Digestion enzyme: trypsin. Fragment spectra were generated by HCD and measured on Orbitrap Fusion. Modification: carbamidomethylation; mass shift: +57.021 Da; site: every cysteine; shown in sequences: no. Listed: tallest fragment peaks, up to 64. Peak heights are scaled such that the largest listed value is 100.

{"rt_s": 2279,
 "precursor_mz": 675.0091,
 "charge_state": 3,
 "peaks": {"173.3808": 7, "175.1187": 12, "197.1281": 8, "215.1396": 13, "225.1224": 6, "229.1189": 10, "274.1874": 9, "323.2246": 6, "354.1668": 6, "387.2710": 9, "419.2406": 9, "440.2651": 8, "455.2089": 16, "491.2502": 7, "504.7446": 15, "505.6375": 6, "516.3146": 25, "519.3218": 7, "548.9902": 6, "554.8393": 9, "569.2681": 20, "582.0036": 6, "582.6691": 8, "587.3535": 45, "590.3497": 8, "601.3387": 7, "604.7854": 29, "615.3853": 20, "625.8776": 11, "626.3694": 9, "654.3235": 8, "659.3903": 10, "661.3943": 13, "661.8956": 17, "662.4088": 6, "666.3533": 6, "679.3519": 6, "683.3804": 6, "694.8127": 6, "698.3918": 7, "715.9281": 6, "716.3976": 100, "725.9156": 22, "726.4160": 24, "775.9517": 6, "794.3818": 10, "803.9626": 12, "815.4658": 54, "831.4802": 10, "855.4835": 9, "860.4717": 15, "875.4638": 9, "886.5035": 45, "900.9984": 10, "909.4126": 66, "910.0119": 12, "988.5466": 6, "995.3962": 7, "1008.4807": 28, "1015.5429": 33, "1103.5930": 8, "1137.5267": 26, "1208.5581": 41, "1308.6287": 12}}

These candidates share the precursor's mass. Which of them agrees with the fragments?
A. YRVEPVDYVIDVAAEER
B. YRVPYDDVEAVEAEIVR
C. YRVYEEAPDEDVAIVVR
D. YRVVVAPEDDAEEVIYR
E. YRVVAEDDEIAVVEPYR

B. The b and y ions that match come to 2 for A, 21 for B, 6 for C, 2 for D and 2 for E.

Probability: 99%
Identified fragments: {"y(6)": 716.3976, "b(7)": 909.4126, "y(7)": 815.4658, "y(8)": 886.5035, "y(5)": 587.3535, "b(10)": 1208.5581, "y(9)": 1015.5429, "b(10) 2+": 604.7854, "b(8)": 1008.4807, "b(9)": 1137.5267, "y(4)": 516.3146, "b(9) 2+": 569.2681, "b(7) 2+": 455.2089, "b(8) 2+": 504.7446, "y(1)": 175.1187, "b(6)": 794.3818, "internal VE": 229.1189, "y(3)": 387.2710, "b(3)": 419.2406, "y(2)": 274.1874, "b(11) 2+": 654.3235, "internal VP": 197.1281, "y(6)-H2O": 698.3918, "b(5)": 679.3519}